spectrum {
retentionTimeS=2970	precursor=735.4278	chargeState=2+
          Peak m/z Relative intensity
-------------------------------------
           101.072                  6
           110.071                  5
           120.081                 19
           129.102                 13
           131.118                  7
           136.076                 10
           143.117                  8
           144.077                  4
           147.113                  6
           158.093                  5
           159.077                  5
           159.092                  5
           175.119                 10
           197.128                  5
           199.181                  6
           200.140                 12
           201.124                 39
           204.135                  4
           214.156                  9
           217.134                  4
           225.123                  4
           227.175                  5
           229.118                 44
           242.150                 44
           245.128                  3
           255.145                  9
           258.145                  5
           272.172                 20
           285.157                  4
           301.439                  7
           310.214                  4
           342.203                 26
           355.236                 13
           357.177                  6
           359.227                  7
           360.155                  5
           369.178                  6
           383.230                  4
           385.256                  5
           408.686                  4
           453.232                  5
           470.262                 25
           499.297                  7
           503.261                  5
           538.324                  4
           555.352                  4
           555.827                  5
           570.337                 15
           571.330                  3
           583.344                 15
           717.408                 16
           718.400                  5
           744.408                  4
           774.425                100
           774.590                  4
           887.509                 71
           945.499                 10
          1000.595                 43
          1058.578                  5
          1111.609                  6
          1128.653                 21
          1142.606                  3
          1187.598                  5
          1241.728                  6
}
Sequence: DILQLIGFANLPR
P(correct): 99%
Modifications: none | Chemical formula: C68H112N18O18 | Calculated mass: 1468.8402 Da | Error: +0.6 ppm | Matched intensity: 74% | Cleavages seen: 11 of 12 | Protein match: Semaphorin 3G (SEMA3G, A0A9L0TEJ5) | Protein's organism: Equus caballus | Order not fixed by the main ion series: D1-I2
Fragment assignments: {"immonium Q": 101.072, "immonium F": 120.081, "y1-NH3": 158.093, "y1": 175.119, "internal IL-CO": 199.181, "a2": 201.124, "internal LQ-CO": 214.156, "internal IL": 227.175, "b2": 229.118, "internal LQ": 242.150, "y2-NH3": 255.145, "y2": 272.172, "b3": 342.203, "internal ILQ": 355.236, "y3": 385.256, "b4-NH3": 453.232, "b4": 470.262, "y4": 499.297, "a5": 555.352, "y5": 570.337, "b5": 583.344, "y6": 717.408, "y7": 774.425, "y8": 887.509, "y9": 1000.595, "y10": 1128.653, "y11": 1241.728}

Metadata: Species sampled: Equus caballus. Digestion was done with trypsin. Note that the data were acquired on Q Exactive HF with HCD fragmentation.